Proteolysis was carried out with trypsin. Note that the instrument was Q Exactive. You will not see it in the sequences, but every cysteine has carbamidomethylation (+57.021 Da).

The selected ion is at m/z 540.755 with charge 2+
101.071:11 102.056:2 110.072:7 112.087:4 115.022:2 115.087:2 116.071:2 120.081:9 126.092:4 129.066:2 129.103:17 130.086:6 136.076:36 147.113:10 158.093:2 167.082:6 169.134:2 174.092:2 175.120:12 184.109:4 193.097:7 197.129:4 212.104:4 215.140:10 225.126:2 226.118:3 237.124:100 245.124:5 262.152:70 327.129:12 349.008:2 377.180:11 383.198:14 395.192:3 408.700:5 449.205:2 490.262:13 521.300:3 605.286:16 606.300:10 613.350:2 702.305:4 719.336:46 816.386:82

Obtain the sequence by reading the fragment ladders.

The precursor at m/z 540.755, charge 2+, has a neutral mass of 1079.495 Da.

y ladder, read from the C-terminal end, beginning with water plus a proton (19.018):
y1 175.120: +156.102 = R
y2 262.152: +87.032 = S
y3 377.180: +115.028 = D
y4 490.262: +113.082 = L/I
y5 605.286: +115.024 = D
y6 719.336: +114.050 = N
y7 816.386: +97.050 = P
Last y ion to MH+: 264.12 = a gap that may be T + Y (this step gives no order)

So far the sequence reads <gap 264.12>PNDLDSR, with masses in place of the unread parts. Any L could be I.

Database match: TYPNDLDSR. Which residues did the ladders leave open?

264.12: TY, 264.111 by calculation
Total: 1079.488 Da calculated, 1079.495 Da from the precursor.

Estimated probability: 0.99
Peak labels:
a2	237.124
y7	816.386
y2	262.152
y6	719.336
imm. Y	136.076
y5	605.286
y4	490.262
internal PND	327.129
y1	175.120
y3	377.180
y2-17	245.124
y7^2+	408.700
y6-17	702.305
imm. R-17	112.087
internal PN	212.104
internal PN-28	184.109
y1-17	158.093